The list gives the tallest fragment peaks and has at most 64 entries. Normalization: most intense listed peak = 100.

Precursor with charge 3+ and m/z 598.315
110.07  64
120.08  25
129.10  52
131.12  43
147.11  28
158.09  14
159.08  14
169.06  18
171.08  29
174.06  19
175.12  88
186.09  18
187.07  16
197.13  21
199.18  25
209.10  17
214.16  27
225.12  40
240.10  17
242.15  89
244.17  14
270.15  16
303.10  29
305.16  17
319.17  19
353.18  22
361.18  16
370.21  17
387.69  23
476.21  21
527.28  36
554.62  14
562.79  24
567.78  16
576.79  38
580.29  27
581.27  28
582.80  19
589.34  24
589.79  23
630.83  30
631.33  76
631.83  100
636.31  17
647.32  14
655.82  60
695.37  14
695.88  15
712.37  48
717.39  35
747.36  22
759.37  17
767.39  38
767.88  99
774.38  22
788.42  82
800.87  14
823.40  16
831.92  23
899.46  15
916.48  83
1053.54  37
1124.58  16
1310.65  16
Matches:
* LQQLGEAHQAQTEALR: 99%
Modifications: none
Chemical formula: C75H125N25O26
Monoisotopic mass: 1791.9228 Da
Backbone bonds with an ion: 9 of 15
Protein: Nuclear mitotic apparatus protein 1 (NUMA1, A0ABI0P0E9)
Organism: Bos taurus
Measured neutral mass: 1791.923 Da
Peaks accounted for:
ion	m/z
immonium H	110.07
y1-NH3	158.09
int GE-CO	159.08
int GE-H2O	169.06
y1	175.12
int GE	187.07
int AH	209.10
a2	214.16
b2-NH3	225.12
b2	242.15
b3-NH3	353.18
b3	370.21
y9++	527.28
y10++	562.79
y12-NH3++	647.32
y12++	655.82
y13++	712.37
y6	717.39
y14-H2O++	767.39
y14-NH3++	767.88
y7	788.42
y15-NH3++	831.92
y8-NH3	899.46
y8	916.48
y9	1053.54
y10	1124.58
y12	1310.65

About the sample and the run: Biological source: Bos taurus. The sample: strain: Holstein; material: rumen epithelium. The sample was digested using trypsin. The fragmentation method was HCD, and the measurements were made on Q Exactive HF.